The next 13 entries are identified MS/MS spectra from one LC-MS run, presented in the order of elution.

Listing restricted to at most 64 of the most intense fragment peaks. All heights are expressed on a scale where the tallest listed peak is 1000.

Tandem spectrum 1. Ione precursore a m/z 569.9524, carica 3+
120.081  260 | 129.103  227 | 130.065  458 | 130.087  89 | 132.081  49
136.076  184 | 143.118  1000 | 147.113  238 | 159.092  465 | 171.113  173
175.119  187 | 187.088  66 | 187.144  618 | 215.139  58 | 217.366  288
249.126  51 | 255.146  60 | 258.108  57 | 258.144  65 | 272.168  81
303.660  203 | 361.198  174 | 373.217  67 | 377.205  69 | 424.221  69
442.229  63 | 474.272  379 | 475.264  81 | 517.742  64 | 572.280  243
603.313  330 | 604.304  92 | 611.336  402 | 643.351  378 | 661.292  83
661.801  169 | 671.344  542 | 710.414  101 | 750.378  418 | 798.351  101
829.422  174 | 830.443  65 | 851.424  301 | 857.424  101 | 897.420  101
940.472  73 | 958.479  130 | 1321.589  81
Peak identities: 175.119: y1 +R | 272.168: y2 +P | 373.217: y3 +T | 474.272: y4 +T | 603.313: y5 +E | 750.378: y6 +F | 851.424: y7 +T | 572.280: b5 | 671.344: b6 +V | 857.424: b7 +W | 958.479: b8 +T | 255.146: y2-NH3 | 249.126: b4-H2O 2+ | 940.472: b8-H2O | 643.351: a6 | 258.144: int(TGV) | 120.081: Imm-F | 159.092: Imm-W
ID: RQETGVWTFETTPR
How sure: 0.99
Formula: C75H114N22O24
Monoisotopic mass: 1706.8376 Da
From protein: Aminopeptidase (IGS65_002615, A0AAX1K4D9)
Taxon: Streptococcus mutans

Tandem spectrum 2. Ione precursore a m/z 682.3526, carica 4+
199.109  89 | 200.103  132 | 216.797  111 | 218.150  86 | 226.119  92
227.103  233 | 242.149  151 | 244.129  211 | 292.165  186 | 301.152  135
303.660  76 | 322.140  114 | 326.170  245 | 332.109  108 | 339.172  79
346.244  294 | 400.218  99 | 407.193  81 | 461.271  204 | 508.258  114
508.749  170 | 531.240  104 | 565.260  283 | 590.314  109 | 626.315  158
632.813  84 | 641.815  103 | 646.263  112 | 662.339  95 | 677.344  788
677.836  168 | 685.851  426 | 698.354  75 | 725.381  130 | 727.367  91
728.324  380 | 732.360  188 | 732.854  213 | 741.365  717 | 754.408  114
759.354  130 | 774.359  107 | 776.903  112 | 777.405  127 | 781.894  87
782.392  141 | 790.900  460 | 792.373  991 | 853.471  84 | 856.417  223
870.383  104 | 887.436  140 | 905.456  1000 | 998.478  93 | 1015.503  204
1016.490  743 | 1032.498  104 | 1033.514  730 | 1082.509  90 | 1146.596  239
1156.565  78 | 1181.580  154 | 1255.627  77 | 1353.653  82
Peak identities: 218.150: y2 +AK | 346.244: y3 +K | 461.271: y4 +D | 590.314: y5 +E | 677.344: y6 +S | 339.172: y6 2+ | 792.373: y7 +D | 905.456: y8 +L | 1033.514: y9 +Q | 1146.596: y10 +I | 322.140: b3 +SAY | 565.260: b5 +KD | 728.324: b6 +Y | 856.417: b7 +K | 1082.509: b9 +PE | 1181.580: b10 +V | 641.815: b11 2+ +T | 1353.653: b12 +A | 741.365: b13 2+ +Q | 790.900: b14 2+ +V | 774.359: y7-H2O | 887.436: y8-H2O | 1015.503: y9-H2O | 1016.490: y9-NH3 | 508.258: y9-H2O 2+ | 508.749: y9-NH3 2+ | 632.813: b11-H2O 2+ | 732.360: b13-H2O 2+ | 732.854: b13-NH3 2+ | 781.894: b14-H2O 2+ | 782.392: b14-NH3 2+ | 199.109: int(PE-CO) | 200.103: int(AQ) | 227.103: int(PE) | 242.149: int(IQ) | 244.129: int(KD) | 292.165: int(YK) | 301.152: int(TAQ) | 326.170: int(PEV) | 332.109: int(DSE) | 400.218: int(VTAQ) | 407.193: int(YKD) | 626.315: int(PEVTAQ)
ID: SAYKDYKPEVTAQVIQLDSEDKAK
How sure: 0.99
Formula: C120H192N30O42
Monoisotopic mass: 2725.3810 Da
From protein: Foldase protein PrsA (prsA, Q8CVC6)
Taxon: Streptococcus mutans

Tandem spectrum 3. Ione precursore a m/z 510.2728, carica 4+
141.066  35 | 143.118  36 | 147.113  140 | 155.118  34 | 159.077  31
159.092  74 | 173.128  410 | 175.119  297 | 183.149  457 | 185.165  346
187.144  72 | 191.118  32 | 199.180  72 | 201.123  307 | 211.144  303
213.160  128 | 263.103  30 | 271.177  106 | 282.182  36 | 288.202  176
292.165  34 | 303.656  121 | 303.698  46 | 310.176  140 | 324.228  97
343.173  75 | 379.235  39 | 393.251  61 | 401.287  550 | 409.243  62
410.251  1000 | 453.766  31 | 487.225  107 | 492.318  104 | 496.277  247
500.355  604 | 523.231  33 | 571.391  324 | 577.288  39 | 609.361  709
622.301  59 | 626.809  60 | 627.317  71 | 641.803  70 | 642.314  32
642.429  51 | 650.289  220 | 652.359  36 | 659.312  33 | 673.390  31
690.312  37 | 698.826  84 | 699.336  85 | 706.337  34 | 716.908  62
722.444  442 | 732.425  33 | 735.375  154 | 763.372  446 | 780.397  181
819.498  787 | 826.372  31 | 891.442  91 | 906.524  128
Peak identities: 175.119: y1 +R | 288.202: y2 +I | 401.287: y3 +I | 500.355: y4 +V | 571.391: y5 +A | 642.429: y6 +A | 343.173: b3 +RAD | 487.225: b5 +GS | 650.289: b6 +Y | 763.372: b7 +I | 577.288: b10 2+ +KFD | 641.803: b11 2+ +E | 698.826: b12 2+ +N | 271.177: y2-NH3 | 690.312: b12-NH3 2+ | 735.375: a7
ID: RADGSYIKFDENAAVIIR
How sure: 0.99
Formula: C90H144N26O28
Monoisotopic mass: 2037.0643 Da
From protein: Large ribosomal subunit protein uL14 (rplN, Q8DS23)
Taxon: Streptococcus mutans

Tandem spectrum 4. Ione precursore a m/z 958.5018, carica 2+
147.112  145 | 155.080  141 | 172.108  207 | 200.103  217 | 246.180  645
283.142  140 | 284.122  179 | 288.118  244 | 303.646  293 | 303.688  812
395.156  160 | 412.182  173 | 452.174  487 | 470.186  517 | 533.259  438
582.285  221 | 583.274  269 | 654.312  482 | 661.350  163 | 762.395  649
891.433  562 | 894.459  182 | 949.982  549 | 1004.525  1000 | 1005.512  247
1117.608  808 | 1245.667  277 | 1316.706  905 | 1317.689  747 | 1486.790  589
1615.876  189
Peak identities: 147.112: y1 +K | 246.180: y2 +V | 533.259: y5 +GDD | 661.350: y6 +K | 762.395: y7 +T | 891.433: y8 +E | 1004.525: y9 +I | 1117.608: y10 +L | 1245.667: y11 +Q | 1316.706: y12 +A | 1486.790: y14 +GL | 1615.876: y15 +E | 894.459: y17 2+ +AT | 200.103: b2 +QA | 283.142: b3-H2O | 284.122: b3-NH3 | 412.182: b4-H2O | 470.186: b5-NH3 | 582.285: b6-H2O | 583.274: b6-NH3 | 654.312: b7-NH3 | 172.108: a2 | 949.982: prec-NH3 2+ | 288.118: int(TEG)
ID: QATEGLAQLIETKGDDVK
How sure: 0.99
Formula: C81H138N22O31
Monoisotopic mass: 1914.9898 Da
From protein: Phosphoglucomutase (IGS65_002860, A0AAX1K4R5)
Taxon: Streptococcus mutans

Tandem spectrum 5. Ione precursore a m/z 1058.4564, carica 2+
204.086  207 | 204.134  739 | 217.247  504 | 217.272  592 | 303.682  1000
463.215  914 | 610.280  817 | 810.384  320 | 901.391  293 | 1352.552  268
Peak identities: 204.134: y2 +GK | 463.215: y5 +GSD | 610.280: y6 +F | 810.384: y8 +SL | 1352.552: y12 | 901.391: b9
ID: FGINGSGMHC[+57.0215]NMSLFGSDGK
How sure: 0.90
Formula: C88H134N26O29S3
Monoisotopic mass: 2114.8972 Da
From protein: Glutamine synthetase (glnA, A0AAX1K149)
Taxon: Streptococcus mutans

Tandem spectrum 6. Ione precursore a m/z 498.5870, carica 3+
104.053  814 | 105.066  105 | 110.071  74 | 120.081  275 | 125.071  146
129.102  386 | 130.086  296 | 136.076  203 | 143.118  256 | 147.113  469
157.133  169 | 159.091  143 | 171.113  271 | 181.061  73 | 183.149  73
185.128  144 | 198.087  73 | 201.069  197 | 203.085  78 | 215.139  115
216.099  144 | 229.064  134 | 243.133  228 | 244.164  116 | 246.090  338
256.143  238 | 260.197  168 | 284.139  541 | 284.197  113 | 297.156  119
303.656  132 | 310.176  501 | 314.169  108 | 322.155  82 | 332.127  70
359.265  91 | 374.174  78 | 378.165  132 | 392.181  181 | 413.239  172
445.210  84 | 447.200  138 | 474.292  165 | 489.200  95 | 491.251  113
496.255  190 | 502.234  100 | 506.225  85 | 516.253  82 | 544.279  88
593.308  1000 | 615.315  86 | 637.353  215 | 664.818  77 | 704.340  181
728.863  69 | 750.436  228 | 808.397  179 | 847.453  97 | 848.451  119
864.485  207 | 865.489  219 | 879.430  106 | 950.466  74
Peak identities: 147.113: y1 +K | 310.176: y2 +Y | 496.255: y3 +W | 593.308: y4 +P | 297.156: y4 2+ | 808.397: y6 +SQ | 879.430: y7 +A | 950.466: y8 +A | 171.113: b2 +VA | 284.197: b3 +I | 413.239: b4 +E | 544.279: b5 +M | 615.315: b6 +A | 129.102: y1-H2O | 130.086: y1-NH3 | 704.340: y5-NH3 | 143.118: a2 | 157.133: int(AI-CO) | 185.128: int(AI) | 198.087: int(SQ-H2O) | 203.085: int(MA) | 215.139: int(IE-CO) | 216.099: int(SQ) | 243.133: int(IE) | 256.143: int(PW-CO) | 284.139: int(PW) | 314.169: int(AIE) | 332.127: int(EMA) | 374.174: int(IEM) | 445.210: int(AIEM) | 447.200: int(PWY) | 104.053: Imm-M | 136.076: Imm-Y | 159.091: Imm-W
ID: VAIEMAASQPWYK
How sure: 0.99
Formula: C69H104N16O19S
Monoisotopic mass: 1492.7384 Da
From protein: Transketolase (tkt, A0AAX1K0X2)
Taxon: Streptococcus mutans
Further peaks fit a co-eluting peptide: MNLYDVIK (2+), giving 246.090: b2 | 260.197: y2 | 359.265: y3 | 474.292: y4 | 637.353: y5 | 750.436: y6 | 864.485: y7

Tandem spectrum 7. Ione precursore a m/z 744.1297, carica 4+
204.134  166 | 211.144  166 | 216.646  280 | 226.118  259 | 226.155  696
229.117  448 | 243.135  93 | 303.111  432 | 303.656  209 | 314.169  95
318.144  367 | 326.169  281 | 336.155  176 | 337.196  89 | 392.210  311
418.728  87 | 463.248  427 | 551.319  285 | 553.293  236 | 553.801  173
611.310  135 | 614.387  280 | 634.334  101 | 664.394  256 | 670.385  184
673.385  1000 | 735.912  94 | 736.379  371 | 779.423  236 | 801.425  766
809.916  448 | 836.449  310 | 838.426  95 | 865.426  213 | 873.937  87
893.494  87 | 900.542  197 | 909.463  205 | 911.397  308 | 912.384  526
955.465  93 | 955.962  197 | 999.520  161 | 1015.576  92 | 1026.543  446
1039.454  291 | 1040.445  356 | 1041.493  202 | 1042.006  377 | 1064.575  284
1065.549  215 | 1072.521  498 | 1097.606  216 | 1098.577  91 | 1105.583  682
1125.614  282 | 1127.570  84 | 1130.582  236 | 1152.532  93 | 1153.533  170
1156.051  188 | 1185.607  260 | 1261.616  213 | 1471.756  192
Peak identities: 204.134: y2 +GK | 392.210: y4 +ST | 463.248: y5 +A | 673.385: y7 +PI | 337.196: y7 2+ | 900.542: y9 +VK | 1015.576: y10 +D | 634.334: y12 2+ +HD | 1471.756: y14 +GF | 736.379: y14 2+ | 809.916: y15 2+ +F | 873.937: y16 2+ +Q | 955.465: y17 2+ +Y | 1041.493: y19 2+ +GD | 229.117: b2 +VE | 326.169: b3 +P | 551.319: b5 +KP | 664.394: b6 +I | 779.423: b7 +D | 1064.575: b10 +IGD | 865.426: y16-NH3 2+ | 955.962: y17 2+ isotope
ID: VEPKPIDIGDYQFGFHDDVKPIASTGK
How sure: 0.99
Formula: C136H205N33O42
Monoisotopic mass: 2972.4920 Da
From protein: Fe-S cluster assembly protein SufB (sufB, A0AAX1K1K6)
Taxon: Streptococcus mutans
Further peaks fit a co-eluting peptide: NGMIYATDTLNFK (2+), giving 303.111: b3 | 838.426: y7 | 909.463: y8 | 1072.521: y9 | 1185.607: y10

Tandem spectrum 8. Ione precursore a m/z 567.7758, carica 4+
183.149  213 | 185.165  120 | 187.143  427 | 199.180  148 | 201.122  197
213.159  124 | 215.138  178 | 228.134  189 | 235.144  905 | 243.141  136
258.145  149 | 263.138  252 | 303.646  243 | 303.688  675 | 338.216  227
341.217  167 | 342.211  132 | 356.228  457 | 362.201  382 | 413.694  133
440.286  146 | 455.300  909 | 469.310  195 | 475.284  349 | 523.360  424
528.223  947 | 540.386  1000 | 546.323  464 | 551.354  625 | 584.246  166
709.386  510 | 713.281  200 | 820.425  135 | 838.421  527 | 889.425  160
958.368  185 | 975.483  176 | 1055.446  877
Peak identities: 362.201: y3 +SQK | 475.284: y4 +L | 546.323: y5 +A | 709.386: y6 +Y | 838.421: y7 +E | 263.138: b2 +VY | 258.145: y2-NH3 | 820.425: y7-H2O | 235.144: a2 | 584.246: int(PSDFH) | 713.281: int(PSDFHE)
ID: VYPSDFHEINDIEYALSQK
How sure: 0.90
Formula: C103H150N24O34
Monoisotopic mass: 2267.0746 Da
From protein: Glutamate synthase large subunit (gltB, A0AAX1K0V6)
Taxon: Streptococcus mutans

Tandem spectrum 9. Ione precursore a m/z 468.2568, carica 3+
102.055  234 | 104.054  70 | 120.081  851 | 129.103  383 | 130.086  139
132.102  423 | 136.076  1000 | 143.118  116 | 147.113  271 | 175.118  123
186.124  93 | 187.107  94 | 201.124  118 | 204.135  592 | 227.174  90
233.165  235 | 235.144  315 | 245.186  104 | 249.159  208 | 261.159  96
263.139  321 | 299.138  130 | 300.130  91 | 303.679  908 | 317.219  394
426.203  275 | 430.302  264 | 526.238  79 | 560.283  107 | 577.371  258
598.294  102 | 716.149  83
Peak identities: 147.113: y1 +K | 204.135: y2 +G | 317.219: y3 +I | 430.302: y4 +L | 577.371: y5 +F | 263.139: b2 +VY | 426.203: b3 +Y | 129.103: y1-H2O | 130.086: y1-NH3 | 186.124: y2-H2O | 187.107: y2-NH3 | 235.144: a2 | 201.124: int(IS) | 227.174: int(LI) | 233.165: int(FL-CO) | 261.159: int(FL) | 102.055: Imm-E | 120.081: Imm-F | 136.076: Imm-Y
ID: VYYISAEFLIGK
How sure: 0.99
Formula: C69H103N13O18
Monoisotopic mass: 1401.7544 Da
From protein: Alpha-1,4 glucan phosphorylase (glgP, A0AAX1K2T9)
Taxon: Streptococcus mutans

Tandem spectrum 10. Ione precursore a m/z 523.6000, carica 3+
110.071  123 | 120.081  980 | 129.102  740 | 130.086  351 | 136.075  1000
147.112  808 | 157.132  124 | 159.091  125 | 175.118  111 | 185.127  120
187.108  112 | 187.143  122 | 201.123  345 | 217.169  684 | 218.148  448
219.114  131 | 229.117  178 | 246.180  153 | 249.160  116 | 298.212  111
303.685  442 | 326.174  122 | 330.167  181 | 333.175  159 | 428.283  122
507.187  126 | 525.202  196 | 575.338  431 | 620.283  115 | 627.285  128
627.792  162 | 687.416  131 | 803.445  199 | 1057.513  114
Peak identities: 147.112: y1 +K | 246.180: y2 +V | 575.338: y5 +TDL | 803.445: y7 +DL | 525.202: b4 | 129.102: y1-H2O | 130.086: y1-NH3 | 507.187: b4-H2O | 330.167: int(DLT) | 120.081: Imm-F
ID: FEM[+15.9949]TLQDLTDLVK
How sure: 0.90
Formula: C69H113N15O24S
Monoisotopic mass: 1567.7804 Da
From protein: Aspartate--tRNA ligase 2 (aspS2, Q8DRV9)
Taxon: Streptococcus mutans

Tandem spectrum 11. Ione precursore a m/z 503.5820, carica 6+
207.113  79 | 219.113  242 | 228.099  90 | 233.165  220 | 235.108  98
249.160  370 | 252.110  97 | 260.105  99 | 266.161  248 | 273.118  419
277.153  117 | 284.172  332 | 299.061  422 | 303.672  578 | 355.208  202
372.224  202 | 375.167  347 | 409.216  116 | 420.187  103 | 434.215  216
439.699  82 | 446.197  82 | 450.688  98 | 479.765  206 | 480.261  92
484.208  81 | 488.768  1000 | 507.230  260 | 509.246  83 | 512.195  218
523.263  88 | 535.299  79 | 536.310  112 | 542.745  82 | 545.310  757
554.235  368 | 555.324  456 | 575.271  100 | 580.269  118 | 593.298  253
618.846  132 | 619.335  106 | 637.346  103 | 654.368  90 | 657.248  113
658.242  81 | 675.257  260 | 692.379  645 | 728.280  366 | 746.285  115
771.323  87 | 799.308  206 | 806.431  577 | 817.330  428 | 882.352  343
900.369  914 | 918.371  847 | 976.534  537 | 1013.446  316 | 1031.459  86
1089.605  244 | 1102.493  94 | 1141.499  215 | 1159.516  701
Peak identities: 284.172: y2 +HK | 355.208: y3 +A | 555.324: y5 +SL | 692.379: y6 +H | 806.431: y7 +N | 976.534: y9 +GI | 488.768: y9 2+ | 1089.605: y10 +L | 545.310: y10 2+ | 618.846: y11 2+ +F | 654.368: y12 2+ +A | 512.195: b4 | 675.257: b5 +Y | 746.285: b6 +A | 817.330: b7 +A | 918.371: b8 +T | 1031.459: b9 +L | 1102.493: b10 +A | 1159.516: b11 +G | 580.269: b11 2+ | 266.161: y2-H2O | 479.765: y9-H2O 2+ | 480.261: y9-NH3 2+ | 536.310: y10-H2O 2+ | 657.248: b5-H2O | 658.242: b5-NH3 | 728.280: b6-H2O | 799.308: b7-H2O | 900.369: b8-H2O | 450.688: b8-H2O 2+ | 1013.446: b9-H2O | 507.230: b9-H2O 2+ | 542.745: b10-H2O 2+ | 1141.499: b11-H2O | 207.113: int(YA-CO) | 219.113: int(AF) | 235.108: int(YA) | 252.110: int(NH) | 260.105: int(AGM) | 273.118: int(SNA) | 409.216: int(HSLA) | 420.187: int(AFSN)
ID: ENMHYAATLAGMAFSNAFLGINHSLAHK
How sure: 0.99
Formula: C134H202N38O38S2
Monoisotopic mass: 3015.4484 Da
From protein: Aldehyde-alcohol dehydrogenase (adhE, A0AAX1K2M4)
Taxon: Streptococcus mutans

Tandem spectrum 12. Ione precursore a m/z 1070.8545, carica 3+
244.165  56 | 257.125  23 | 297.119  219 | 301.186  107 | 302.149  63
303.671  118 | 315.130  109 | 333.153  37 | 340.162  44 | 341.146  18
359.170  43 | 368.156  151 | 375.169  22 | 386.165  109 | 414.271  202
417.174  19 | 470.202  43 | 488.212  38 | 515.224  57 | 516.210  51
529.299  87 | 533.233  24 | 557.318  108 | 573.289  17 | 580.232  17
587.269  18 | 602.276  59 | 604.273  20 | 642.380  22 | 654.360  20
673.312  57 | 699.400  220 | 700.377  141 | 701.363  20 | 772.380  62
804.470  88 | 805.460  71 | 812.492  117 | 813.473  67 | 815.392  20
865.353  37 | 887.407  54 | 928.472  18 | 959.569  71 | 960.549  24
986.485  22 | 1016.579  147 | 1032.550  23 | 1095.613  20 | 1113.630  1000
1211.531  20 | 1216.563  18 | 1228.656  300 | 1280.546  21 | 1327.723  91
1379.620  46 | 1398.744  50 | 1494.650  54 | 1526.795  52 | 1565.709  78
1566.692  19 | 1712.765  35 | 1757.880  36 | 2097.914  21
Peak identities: 244.165: y2 +PK | 301.186: y3 +G | 414.271: y4 +I | 529.299: y5 +D | 642.380: y6 +L | 699.400: y7 +G | 812.492: y8 +L | 959.569: y9 +F | 1016.579: y10 +G | 1113.630: y11 +P | 557.318: y11 2+ | 1228.656: y12 +D | 1327.723: y13 +V | 1398.744: y14 +A | 315.130: b3 +EAN | 386.165: b4 +A | 533.233: b5 +F | 604.273: b6 +A | 1211.531: b11 | 2097.914: b20 | 1095.613: y11-H2O | 297.119: b3-H2O | 368.156: b4-H2O | 515.224: b5-H2O | 516.210: b5-NH3 | 257.125: int(ANA) | 302.149: int(PGF) | 333.153: int(NAF) | 417.174: int(DPGF)
ID: EANAFADYTEVKDTEGAAVDPGFLGLDIGPK
How sure: 0.99
Formula: C143H216N34O50
Monoisotopic mass: 3209.5405 Da
From protein: Phosphoglycerate kinase (pgk, Q8DVV2)
Taxon: Streptococcus mutans

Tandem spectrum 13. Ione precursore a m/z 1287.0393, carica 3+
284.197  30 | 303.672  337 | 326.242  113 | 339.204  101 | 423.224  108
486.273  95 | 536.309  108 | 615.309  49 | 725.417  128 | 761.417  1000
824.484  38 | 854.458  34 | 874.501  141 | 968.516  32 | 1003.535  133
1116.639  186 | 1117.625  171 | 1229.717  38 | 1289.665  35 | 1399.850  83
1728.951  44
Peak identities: 423.224: y3 +FEK | 536.309: y4 +L | 761.417: y6 +PQ | 874.501: y7 +I | 1003.535: y8 +E | 1116.639: y9 +I | 1229.717: y10 +I | 326.242: b3 +VIL | 725.417: b8 | 824.484: b9 +V | 1289.665: b14 | 284.197: int(ALV) | 339.204: int(IPQ) | 486.273: int(PQLF) | 615.309: int(PQLFE)
ID: VILVGDGAVGSSYAFALVNQGIAQELGIIEIPQLFEK
How sure: 0.90
Formula: C178H284N42O53
Monoisotopic mass: 3858.0819 Da
From protein: L-lactate dehydrogenase (ldh, P26283)
Taxon: Streptococcus mutans

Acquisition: Biological source: Streptococcus mutans serotype C. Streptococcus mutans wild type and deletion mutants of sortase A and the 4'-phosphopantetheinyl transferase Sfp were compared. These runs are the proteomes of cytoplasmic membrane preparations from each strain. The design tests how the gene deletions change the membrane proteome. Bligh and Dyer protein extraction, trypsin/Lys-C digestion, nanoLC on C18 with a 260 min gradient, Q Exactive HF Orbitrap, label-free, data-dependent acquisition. Experimental condition: material: cytoplasmic membrane; medium: Terleckyj defined medium; genotype: wild type. enzyme=trypsin. Data were collected on Q Exactive HF.